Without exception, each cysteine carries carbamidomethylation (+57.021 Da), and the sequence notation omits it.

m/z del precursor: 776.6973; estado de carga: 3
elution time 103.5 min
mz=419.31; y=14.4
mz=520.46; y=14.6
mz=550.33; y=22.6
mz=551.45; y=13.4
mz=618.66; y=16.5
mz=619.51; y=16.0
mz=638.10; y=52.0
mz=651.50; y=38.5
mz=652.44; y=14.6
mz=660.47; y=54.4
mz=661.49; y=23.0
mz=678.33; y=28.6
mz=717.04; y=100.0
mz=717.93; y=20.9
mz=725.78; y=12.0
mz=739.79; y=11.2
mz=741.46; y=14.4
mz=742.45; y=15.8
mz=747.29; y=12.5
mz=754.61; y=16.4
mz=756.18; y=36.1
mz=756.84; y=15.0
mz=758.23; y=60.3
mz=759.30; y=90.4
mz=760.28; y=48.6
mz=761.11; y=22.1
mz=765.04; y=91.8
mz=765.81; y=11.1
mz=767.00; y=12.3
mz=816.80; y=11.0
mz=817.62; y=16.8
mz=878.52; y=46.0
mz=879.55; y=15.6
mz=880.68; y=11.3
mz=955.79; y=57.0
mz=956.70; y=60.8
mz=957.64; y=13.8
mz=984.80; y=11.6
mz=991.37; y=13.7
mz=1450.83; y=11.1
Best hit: [+27.9949]-M[+15.9949]QTDKPFDQTTISLQMGTNK (40%) or none of these (60%)
Observed mass: 2327.070 Da
Explained peaks: 419.31: y4; 520.46: b4; 550.33: y5; 618.66: b10^2+; 678.33: y6; 717.04: b12-H2O^2+; 725.78: b12^2+; 878.52: y8; 879.55: y8 13C; 955.79: b16^2+; 991.37: y9; 1450.83: b12

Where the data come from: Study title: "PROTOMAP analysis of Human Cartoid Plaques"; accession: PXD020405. The biological source of the sample is Homo sapiens. The protease here was trypsin. The data were collected using CID fragmentation. Fragment m/z values are accurate only to about 0.5.